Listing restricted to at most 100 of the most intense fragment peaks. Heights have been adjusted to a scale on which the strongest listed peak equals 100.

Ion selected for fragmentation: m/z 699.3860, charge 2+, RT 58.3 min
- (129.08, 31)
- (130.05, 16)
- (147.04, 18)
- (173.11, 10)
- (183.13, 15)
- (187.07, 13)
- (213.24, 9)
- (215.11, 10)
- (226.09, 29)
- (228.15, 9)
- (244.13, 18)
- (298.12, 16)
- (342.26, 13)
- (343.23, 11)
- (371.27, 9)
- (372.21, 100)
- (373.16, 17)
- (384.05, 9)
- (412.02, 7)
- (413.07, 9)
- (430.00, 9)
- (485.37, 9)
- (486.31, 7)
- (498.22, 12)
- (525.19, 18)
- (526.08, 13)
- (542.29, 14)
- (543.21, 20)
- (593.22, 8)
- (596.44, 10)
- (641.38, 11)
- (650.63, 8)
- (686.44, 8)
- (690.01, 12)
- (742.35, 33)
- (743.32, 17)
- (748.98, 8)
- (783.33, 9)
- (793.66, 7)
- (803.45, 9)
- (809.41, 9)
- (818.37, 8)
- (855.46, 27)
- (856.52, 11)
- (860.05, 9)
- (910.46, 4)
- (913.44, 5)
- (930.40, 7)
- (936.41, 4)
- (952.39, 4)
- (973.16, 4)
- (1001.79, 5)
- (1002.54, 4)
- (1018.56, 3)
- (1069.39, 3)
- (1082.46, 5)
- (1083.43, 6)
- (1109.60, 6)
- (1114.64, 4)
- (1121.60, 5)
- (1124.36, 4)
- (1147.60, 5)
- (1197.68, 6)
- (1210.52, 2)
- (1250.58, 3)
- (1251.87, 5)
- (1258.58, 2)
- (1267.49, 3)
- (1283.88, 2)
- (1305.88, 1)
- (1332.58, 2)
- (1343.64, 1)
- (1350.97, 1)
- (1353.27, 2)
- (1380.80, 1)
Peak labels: 147.04 y1 +K, 372.21 y3 +PQ, 485.37 y4 +I, 542.29 y5 +G, 641.38 y6 +V, 742.35 y7 +T, 855.46 y8 +I, 1197.68 y11 +DNL, 430.00 b4, 543.21 b5 +L, 913.44 b9, 129.08 y1-H2O, 1250.58 y12-H2O, 183.13 b2-H2O, 298.12 b3-H2O, 412.02 b4-H2O, 413.07 b4-NH3, 525.19 b5-H2O, 173.11 a2, 373.16 y3 M+1, 743.32 y7 M+1, 856.52 y8 M+1
Peptide: EADNLITVGIPQK
Certainty: 0.99
Formula: C61H104N16O21
Error: +0.9 ppm
Backbone bonds with an ion: 9 of 12
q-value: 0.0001
Protein match: Proteasome activator complex subunit 1 (psme1.L, Q640X8)
Location: 24-36
Precursor neutral mass: 1396.757 Da
Stretches of unproven order: E1-A2, D3-N4, P11-Q12

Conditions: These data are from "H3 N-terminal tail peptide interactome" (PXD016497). Taxonomy: Xenopus laevis. Sample details: material: egg extract; extract: biotinylated H3.3 N-terminal tail peptide pull-down, streptavidin beads. Proteins were cut into peptides with trypsin. How were the spectra acquired? On Orbitrap Fusion, using HCD. Fragment m/z values are accurate only to about 0.5.